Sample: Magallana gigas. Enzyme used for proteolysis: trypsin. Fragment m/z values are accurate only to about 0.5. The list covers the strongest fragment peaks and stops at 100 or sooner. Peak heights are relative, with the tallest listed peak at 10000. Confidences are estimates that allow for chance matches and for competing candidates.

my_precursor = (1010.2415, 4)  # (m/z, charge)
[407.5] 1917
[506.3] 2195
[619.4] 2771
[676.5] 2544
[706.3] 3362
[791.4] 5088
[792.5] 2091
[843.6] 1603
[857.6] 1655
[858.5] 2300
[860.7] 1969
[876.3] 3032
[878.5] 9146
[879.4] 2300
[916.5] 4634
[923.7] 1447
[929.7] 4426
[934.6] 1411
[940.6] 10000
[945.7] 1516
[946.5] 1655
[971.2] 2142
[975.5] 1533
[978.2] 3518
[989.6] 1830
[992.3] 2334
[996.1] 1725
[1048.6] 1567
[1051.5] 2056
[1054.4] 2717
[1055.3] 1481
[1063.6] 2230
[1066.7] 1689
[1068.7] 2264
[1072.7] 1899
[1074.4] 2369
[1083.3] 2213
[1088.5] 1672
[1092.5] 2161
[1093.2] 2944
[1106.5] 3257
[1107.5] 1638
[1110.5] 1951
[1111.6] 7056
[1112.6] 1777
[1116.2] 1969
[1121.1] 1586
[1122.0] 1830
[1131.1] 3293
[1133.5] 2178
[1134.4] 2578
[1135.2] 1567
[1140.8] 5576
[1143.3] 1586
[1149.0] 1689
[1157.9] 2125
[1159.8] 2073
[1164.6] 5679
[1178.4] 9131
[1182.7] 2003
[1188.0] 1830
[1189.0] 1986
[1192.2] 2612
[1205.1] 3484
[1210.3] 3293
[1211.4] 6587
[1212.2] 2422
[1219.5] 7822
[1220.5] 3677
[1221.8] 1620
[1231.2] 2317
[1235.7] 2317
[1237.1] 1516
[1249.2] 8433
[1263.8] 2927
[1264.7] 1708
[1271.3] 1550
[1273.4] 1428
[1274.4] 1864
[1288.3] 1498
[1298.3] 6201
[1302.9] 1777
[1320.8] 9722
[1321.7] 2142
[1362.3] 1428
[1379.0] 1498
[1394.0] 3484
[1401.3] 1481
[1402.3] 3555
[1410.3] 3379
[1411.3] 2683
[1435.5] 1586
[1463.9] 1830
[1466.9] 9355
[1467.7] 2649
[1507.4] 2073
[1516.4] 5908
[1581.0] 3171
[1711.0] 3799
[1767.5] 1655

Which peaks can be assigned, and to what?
{"y4": 506.3, "y6 +GI": 676.5, "y7 +D": 791.4, "y8 +S": 878.5, "y11 +EVE": 1235.7, "y18++": 1051.5, "y19++ +E": 1116.2, "y20++ +S": 1159.8, "y21++ +T": 1210.3, "y23++ +GV": 1288.3, "y25++ +PF": 1410.3, "y25+++": 940.6, "y26+++ +I": 978.2, "y30+++": 1111.6, "y31+++ +S": 1140.8, "y32+++ +A": 1164.6, "y34+++ +EA": 1231.2, "b7": 706.3, "b9 +GI": 876.3, "b12 +DDI": 1219.5, "b23++": 1192.2, "b25++ +KE": 1320.8, "b26++ +Y": 1402.3, "b28++ +EV": 1516.4, "b29++ +E": 1581.0, "b28-H2O++": 1507.4, "y5 or b6": 619.4, "b11-H2O or y10-H2O": 1088.5, "y10 or b11": 1106.5, "y26++ or b27++": 1466.9, "y7 13C": 792.5, "y8 13C": 879.4, "b12 13C": 1220.5}

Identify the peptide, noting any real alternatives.
  AFEEAASGIDDIPFGVTSEADLFKEYEVESDGIVLFK, 99%

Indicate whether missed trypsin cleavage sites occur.
Number missed: 1, directly after K24.

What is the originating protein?
Protein disulfide-isomerase (CGI_10026048, K1Q6X5), residues 166 to 202 (shared; other genes: 4).